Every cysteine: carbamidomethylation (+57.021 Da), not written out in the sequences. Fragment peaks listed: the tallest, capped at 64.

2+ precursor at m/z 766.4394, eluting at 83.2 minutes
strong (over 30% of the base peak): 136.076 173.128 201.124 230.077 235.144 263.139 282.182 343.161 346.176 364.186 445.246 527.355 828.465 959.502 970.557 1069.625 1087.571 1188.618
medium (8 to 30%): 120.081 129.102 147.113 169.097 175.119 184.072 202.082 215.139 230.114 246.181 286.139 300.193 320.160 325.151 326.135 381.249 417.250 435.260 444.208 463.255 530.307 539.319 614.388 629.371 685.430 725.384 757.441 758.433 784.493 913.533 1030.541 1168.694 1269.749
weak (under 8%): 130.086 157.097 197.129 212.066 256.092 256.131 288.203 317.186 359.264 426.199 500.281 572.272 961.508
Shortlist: {"YVTVVGEVASPAIVK": 0.99}
Calculated mass: 1530.8657 Da
Error: -1.0 ppm
Backbone bonds with an ion: 12 of 14
Precursor neutral mass: 1530.864 Da
Fragment matches: y1 147.113, y2 246.181, y3 359.264, y5 527.355, y6 614.388, y7 685.430, y8 784.493, y9 913.533, y10 970.557, y11 1069.625, y12 1168.694, y13 1269.749, b2 263.139, b3 364.186, b4 463.255, y1-18 129.102, y1-17 130.086, b3-18 346.176, b4-18 445.246, a2 235.144, a4 435.260, prec-18(2+) 757.441, VG internal 157.097, PA internal 169.097, VT-28 internal 173.128, VT internal 201.124, ASP internal 256.131, PAI internal 282.182, VGE internal 286.139, VTV internal 300.193, PAIV internal 381.249, Imm-Y 136.076

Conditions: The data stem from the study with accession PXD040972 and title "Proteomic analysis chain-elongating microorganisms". Sample conditions: organism: Clostridium kluyveri-dominated enrichment culture; material: cell pellet; medium: mineral medium. Digestion was done with trypsin. Run on Q Exactive, fragmented with HCD.